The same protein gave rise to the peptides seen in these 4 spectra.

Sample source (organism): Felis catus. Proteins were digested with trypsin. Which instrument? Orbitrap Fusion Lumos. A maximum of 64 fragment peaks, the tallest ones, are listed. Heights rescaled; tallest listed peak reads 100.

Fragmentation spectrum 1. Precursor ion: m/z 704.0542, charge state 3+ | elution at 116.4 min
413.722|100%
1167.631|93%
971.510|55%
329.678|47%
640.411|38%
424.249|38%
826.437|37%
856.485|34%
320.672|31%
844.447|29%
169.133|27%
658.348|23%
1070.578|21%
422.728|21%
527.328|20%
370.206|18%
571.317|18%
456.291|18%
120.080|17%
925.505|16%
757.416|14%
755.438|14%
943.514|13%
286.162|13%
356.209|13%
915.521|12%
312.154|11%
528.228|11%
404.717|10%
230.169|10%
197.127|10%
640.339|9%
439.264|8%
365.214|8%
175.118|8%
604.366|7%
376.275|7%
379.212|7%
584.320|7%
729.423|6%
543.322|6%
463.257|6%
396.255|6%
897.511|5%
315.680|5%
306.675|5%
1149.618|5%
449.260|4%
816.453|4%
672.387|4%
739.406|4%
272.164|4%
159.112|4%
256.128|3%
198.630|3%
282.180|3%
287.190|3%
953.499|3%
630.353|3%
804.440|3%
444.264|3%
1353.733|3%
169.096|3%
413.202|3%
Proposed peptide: [+229.1629]-GHFSVSVPVDTDIAPIAR
Reliability: 99%
Fragment assignments: 413.722 b6-H2O^2 | 1167.631 y11 | 971.510 y9 | 329.678 b4^2 | 640.411 y6 | 424.249 b2 | 826.437 b6-H2O | 856.485 y8 | 320.672 b4-H2O^2 | 844.447 b6 | 169.133 int VP-CO | 658.348 b4 | 1070.578 y10 | 422.728 b6^2 | 527.328 y5 | 370.206 b5-H2O^2 | 571.317 b3 | 456.291 y4 | 120.080 F immonium | 925.505 b7-H2O | 757.416 b5 | 755.438 y7 | 943.514 b7 | 286.162 b3^2 | 915.521 a7 | 312.154 int PVD | 528.228 int PVDTD | 230.169 intact tag | 197.127 int VP | 640.339 b4-H2O | 439.264 y4-NH3 | 175.118 y1 | 379.212 b5^2 | 584.320 y11^2 | 729.423 a5 | 543.322 a3 | 463.257 b7-H2O^2 | 396.255 a2 | 1149.618 y11-H2O | 816.453 a6 | 739.406 b5-H2O | 282.180 int IAP | 287.190 b1 | 953.499 y9-H2O | 630.353 a4 | 1353.733 y13 | 169.096 int AP | 413.202 int PVDT

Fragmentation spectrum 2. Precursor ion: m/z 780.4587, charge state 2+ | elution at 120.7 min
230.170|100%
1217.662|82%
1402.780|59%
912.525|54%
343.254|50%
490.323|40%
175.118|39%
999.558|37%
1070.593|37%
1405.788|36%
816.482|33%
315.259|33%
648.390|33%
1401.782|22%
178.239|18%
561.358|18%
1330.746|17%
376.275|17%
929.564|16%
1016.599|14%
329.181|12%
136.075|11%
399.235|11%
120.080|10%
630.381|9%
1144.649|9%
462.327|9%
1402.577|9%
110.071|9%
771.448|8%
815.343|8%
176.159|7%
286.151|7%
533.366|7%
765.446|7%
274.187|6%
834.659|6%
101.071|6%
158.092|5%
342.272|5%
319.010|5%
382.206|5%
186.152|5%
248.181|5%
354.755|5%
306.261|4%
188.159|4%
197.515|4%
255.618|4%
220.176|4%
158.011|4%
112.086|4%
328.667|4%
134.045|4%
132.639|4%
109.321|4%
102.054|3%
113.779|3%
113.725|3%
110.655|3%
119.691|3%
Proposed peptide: [+229.1629]-LFASPAISQLQR
Reliability: 99%
Fragment assignments: 230.170 intact tag | 1217.662 y11 | 912.525 y8 | 343.254 b1 | 490.323 b2 | 175.118 y1 | 999.558 y9 | 1070.593 y10 | 816.482 b6 | 315.259 a1 | 648.390 b4 | 561.358 b3 | 929.564 b7 | 1016.599 b8 | 329.181 int ISQ | 399.235 y3-NH3 | 120.080 F immonium | 630.381 b4-H2O | 1144.649 b9 | 462.327 a2 | 771.448 precursor-H2O^2 | 286.151 y2-NH3 | 533.366 a3 | 101.071 Q immonium | 158.092 y1-NH3 | 112.086 R-NH3 immonium

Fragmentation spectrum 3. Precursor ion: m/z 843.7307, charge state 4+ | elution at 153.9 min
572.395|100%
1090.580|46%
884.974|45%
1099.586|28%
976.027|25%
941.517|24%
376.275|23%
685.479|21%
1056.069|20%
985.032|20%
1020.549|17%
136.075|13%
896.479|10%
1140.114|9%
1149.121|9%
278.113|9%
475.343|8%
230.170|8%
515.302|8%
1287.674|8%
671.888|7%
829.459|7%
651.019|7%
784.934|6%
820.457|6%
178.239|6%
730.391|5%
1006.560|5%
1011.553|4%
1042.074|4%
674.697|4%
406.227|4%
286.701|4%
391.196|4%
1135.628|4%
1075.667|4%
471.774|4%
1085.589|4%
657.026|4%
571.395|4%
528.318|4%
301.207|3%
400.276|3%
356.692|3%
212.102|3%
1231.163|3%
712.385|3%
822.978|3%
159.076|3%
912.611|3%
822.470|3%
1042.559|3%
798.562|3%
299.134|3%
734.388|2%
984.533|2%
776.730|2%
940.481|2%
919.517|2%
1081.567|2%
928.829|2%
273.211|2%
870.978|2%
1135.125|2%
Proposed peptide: [+229.1629]-AVDQSVLLMRPEAELSAASVYNLLPVK[+229.1629]
Reliability: 99%
Fragment assignments: 572.395 y3 | 1090.580 b19-H2O^2 | 884.974 b14^2 | 1099.586 b19^2 | 976.027 b16-H2O^2 | 941.517 b15^2 | 376.275 y1 | 685.479 y4 | 1056.069 b18^2 | 985.032 b16^2 | 1020.549 b17^2 | 136.075 Y immonium | 1140.114 b20-H2O^2 | 1149.121 b20^2 | 278.113 int YN | 475.343 y2 | 230.170 intact tag | 515.302 b3 | 1287.674 b22^2 | 671.888 b10^2 | 829.459 b6 | 784.934 b12^2 | 820.457 b13^2 | 730.391 b5 | 1006.560 y17-H2O^2 | 1011.553 b17-H2O^2 | 286.701 y3^2 | 391.196 int YNL | 1075.667 y7 | 301.207 b1 | 400.276 b2 | 712.385 b5-H2O | 159.076 int SA | 912.611 y6 | 798.562 y5 | 273.211 a1

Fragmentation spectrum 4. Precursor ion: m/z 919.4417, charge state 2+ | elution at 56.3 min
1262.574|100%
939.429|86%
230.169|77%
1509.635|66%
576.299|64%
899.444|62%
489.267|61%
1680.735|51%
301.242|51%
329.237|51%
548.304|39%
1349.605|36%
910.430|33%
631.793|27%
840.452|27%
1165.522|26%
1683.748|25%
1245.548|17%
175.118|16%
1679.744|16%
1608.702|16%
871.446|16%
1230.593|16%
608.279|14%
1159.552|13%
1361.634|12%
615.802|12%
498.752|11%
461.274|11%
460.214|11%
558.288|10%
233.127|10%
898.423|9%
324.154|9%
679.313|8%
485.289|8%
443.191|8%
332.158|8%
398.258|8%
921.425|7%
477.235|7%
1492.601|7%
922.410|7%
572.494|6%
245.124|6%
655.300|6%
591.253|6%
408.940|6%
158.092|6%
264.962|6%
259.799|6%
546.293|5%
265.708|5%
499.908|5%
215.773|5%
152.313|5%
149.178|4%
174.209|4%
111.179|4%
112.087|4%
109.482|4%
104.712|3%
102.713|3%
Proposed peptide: [+229.1629]-VC[+57.0215]SPPEPYAMQSSR
Reliability: 99%
Fragment assignments: 1262.574 y11 | 939.429 y8 | 230.169 intact tag | 1509.635 y13 | 576.299 b3 | 899.444 b6 | 489.267 b2 | 301.242 a1 | 329.237 b1 | 548.304 a3 | 1349.605 y12 | 910.430 precursor-H2O^2 | 631.793 y11^2 | 1165.522 y10 | 1245.548 y11-NH3 | 175.118 y1 | 871.446 a6 | 1230.593 b9 | 608.279 y5 | 1159.552 b8 | 1361.634 b10 | 461.274 a2 | 460.214 y4-NH3 | 558.288 b3-H2O | 324.154 int PPE | 679.313 y6 | 332.158 y3-NH3 | 921.425 y8-H2O | 477.235 y4 | 1492.601 y13-NH3 | 922.410 y8-NH3 | 245.124 y2-NH3 | 655.300 int PPEPYA | 591.253 y5-NH3 | 158.092 y1-NH3 | 112.087 R-NH3 immonium

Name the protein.
Alpha-2-macroglobulin (A2M, A0ABI7YCN6).

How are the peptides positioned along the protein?
GHFSVSVPVDTDIAPIAR (511-528), AVDQSVLLMRPEAELSAASVYNLLPVK (588-614), VCSPPEPYAMQSSR (679-692), LFASPAISQLQR (694-705).

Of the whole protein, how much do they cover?
The peptides include 71 of the 1464 residues of the protein (5%).